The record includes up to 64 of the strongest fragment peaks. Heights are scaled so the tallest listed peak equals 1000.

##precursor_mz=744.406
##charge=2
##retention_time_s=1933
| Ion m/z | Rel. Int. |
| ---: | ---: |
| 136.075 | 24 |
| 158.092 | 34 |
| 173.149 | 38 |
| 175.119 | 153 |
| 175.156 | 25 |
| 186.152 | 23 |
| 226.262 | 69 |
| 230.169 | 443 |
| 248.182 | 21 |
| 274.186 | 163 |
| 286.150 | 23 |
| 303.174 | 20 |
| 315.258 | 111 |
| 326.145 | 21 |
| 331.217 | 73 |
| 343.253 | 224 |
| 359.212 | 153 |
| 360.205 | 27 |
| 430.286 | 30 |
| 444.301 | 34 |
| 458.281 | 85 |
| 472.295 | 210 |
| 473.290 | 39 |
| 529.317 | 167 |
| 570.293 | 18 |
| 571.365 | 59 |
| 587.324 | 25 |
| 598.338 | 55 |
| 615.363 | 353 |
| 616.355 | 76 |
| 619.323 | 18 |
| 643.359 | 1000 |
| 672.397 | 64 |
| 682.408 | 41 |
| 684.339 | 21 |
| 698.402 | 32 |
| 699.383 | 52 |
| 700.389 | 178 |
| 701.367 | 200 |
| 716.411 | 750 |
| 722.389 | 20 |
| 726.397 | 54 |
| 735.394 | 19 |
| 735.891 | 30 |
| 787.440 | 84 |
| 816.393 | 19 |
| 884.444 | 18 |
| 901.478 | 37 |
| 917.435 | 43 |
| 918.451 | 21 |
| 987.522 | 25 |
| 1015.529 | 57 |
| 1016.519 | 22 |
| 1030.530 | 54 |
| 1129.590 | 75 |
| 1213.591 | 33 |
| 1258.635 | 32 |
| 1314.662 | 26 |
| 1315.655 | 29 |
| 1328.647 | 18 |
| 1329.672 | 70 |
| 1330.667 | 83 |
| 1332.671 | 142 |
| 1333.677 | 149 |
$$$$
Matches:
1) [+229.1629]-EVLTDNNLGQR: 99%
Theoretical neutral mass: 1486.7943 Da
Bond coverage: 10 of 10
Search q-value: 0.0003
Observed mass: 1486.797 Da
Annotation:
- 175.119: y1
- 303.174: y2
- 360.205: y3
- 473.290: y4
- 587.324: y5
- 701.367: y6
- 816.393: y7
- 917.435: y8
- 1030.530: y9
- 1129.590: y10
- 359.212: b1
- 458.281: b2
- 571.365: b3
- 787.440: b5
- 901.478: b6
- 1015.529: b7
- 158.092: y1-NH3
- 286.150: y2-NH3
- 570.293: y5-NH3
- 684.339: y6-NH3
- 884.444: b6-NH3
- 331.217: a1
- 430.286: a2
- 735.394: precursor-H2O++
- 735.891: precursor-NH3++
- 230.169: intact tag

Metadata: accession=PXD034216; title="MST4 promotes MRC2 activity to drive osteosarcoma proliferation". In terms of species, the sample is from Homo sapiens. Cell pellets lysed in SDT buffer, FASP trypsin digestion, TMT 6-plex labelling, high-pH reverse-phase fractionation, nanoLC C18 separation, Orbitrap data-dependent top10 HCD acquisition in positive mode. Sample details: strain: SaOS-2; material: osteosarcoma cells; tmt mix: MST4 overexpression and empty vector control, three replicates each. The protease here was trypsin. The measurements used Orbitrap Fusion as the mass spectrometer and HCD for fragmentation.